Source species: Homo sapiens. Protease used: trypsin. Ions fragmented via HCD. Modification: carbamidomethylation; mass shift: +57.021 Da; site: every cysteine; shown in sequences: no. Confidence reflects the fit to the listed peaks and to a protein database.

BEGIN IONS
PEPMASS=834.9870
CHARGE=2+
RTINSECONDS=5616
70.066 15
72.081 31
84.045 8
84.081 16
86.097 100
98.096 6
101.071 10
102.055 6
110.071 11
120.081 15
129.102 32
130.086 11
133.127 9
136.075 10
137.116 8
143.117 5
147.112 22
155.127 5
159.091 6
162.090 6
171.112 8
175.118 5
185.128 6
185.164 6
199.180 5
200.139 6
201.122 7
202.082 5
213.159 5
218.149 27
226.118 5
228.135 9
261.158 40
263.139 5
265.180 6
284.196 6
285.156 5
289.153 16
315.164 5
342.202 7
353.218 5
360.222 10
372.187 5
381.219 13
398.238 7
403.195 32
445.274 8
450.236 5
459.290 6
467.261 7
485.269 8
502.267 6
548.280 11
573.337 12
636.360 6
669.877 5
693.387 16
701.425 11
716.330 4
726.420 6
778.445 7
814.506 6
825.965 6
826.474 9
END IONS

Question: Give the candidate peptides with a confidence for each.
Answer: LGINSLQELKQNIAK, probability 99%

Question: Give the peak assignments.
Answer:
86.10 imm(L/I)
129.10 y1-H2O
218.15 y2
147.11 y1
84.08 imm(K-NH3)
693.39 y12^2
381.22 b4-NH3
573.34 y5
701.43 y6
130.09 y1-NH3
101.07 imm(Q)
826.47 precursor-NH3^2
228.14 int IN
171.11 b2
485.27 b5
445.27 y4
84.05 imm(E-H2O)
778.45 y14^2
201.12 y2-NH3
398.24 b4
467.26 b5-H2O
284.20 b3
200.14 y2-H2O
825.97 precursor-H2O^2
636.36 y11^2
185.13 int IA
726.42 b7
102.06 imm(E)
814.51 y7
285.16 int GIN
143.12 a2
202.08 int NS
315.16 int INS
372.19 int GINS
669.88 b12^2

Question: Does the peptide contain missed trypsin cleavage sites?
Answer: Yes; the enzyme missed 1, after K10.